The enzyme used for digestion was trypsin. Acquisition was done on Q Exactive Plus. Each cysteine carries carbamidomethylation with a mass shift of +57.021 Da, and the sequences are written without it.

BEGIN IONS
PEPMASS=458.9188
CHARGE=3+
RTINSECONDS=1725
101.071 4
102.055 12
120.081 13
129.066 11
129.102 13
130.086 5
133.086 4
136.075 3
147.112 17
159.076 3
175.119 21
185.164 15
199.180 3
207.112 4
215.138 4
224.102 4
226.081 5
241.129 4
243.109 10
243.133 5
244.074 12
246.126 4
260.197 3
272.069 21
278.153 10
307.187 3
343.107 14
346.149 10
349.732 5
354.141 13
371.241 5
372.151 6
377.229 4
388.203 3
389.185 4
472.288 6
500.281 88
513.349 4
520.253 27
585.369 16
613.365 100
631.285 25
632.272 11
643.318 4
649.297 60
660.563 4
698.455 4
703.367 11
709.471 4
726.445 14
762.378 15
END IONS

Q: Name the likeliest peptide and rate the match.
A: TRLELLENQMK - 99%

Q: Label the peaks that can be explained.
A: 147.112 y1+ | 278.153 y2+ | 520.253 y4+ | 649.297 y5+ | 762.378 y6+ | 371.241 b3+ | 500.281 b4+ | 613.365 b5+ | 307.187 b5++ | 726.445 b6+ | 129.102 y1-H2O+ | 130.086 y1-NH3+ | 388.203 y3-H2O+ | 389.185 y3-NH3+ | 631.285 y5-H2O+ | 632.272 y5-NH3+ | 241.129 b2-NH3+ | 472.288 a4+ | 585.369 a5+ | 698.455 a6+ | 215.138 internal LE-CO | 243.109 internal NQ | 243.133 internal LE | 354.141 internal ENQ-H2O | 372.151 internal ENQ | 101.071 immonium Q | 102.055 immonium E